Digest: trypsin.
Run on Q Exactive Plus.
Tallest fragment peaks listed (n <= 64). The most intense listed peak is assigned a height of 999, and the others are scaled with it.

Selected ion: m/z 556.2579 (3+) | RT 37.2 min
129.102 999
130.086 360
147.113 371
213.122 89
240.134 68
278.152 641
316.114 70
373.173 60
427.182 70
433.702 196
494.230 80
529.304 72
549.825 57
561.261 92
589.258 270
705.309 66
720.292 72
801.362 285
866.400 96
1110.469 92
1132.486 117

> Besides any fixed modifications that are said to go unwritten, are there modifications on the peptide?
Modifications to report: none.

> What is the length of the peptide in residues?
14 amino acid residues.

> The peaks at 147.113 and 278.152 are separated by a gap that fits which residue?
The gap amounts to 131.039; the matching residue is methionine (M) at residue mass 131.040.

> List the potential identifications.
KEDALEDTRDSEMK, almost certain, 99%

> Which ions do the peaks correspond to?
[(129.102, "y1-H2O"), (130.086, "y1-NH3"), (147.113, "y1"), (240.134, "b2-H2O"), (278.152, "y2"), (316.114, "int EDA"), (373.173, "b3"), (427.182, "b4-NH3"), (433.702, "y7^2"), (494.230, "y4"), (705.309, "y12^2"), (801.362, "b7"), (866.400, "y7"), (1110.469, "y9")]

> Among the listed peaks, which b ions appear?
b3 and b7.

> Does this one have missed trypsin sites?
Yes; the enzyme missed 2, after K1 and R9.